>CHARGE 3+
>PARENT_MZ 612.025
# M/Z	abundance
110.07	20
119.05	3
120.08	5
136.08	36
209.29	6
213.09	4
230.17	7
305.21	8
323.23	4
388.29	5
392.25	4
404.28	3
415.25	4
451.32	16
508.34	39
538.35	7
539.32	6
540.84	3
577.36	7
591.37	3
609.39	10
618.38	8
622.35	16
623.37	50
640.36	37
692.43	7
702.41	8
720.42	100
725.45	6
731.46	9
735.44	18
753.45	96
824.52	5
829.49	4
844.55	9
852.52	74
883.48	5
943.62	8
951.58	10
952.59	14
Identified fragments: 451.32 y1 +K[TMTpro], 508.34 y2 +G, 623.37 y3 +N[Deamidated], 720.42 y4 +P, 883.48 y5 +Y, 392.25 b1 +[TMTpro]-S, 539.32 b2 +F, 640.36 b3 +T, 753.45 b4 +L, 852.52 b5 +V, 951.58 b6 +V, 702.41 y4-H2O, 622.35 b3-H2O, 735.44 b4-H2O, 725.45 a4, 824.52 a5, 213.09 int. PN[Deamidated], 120.08 imm. F, 136.08 imm. Y, 305.21 cleaved tag
Possible peptides:
- [TMTpro]-SFTLVVYPN[Deamidated]GK[TMTpro]	almost certain, 99%
Modifications: a TMTpro tag on the N-terminus, deamidation on N9 and a TMTpro tag on K11 | Molecular formula: C74[13C]14H138N14[15N]4O23 | Theoretical neutral mass: 1833.0533 Da | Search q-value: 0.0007 | Order not fixed by the main ion series: none

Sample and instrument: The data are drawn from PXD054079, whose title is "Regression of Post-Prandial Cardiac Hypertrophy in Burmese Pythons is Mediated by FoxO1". Sample: Python bivittatus. The sample: material: heart ventricle tissue; mixed: pooled feeding timepoints (TMT multiplex). Proteolysis was carried out with trypsin. The mass spectrometer was Q Exactive HF-X. Fragment m/z values are singly charged equivalents where a charge could be assigned, and as recorded otherwise.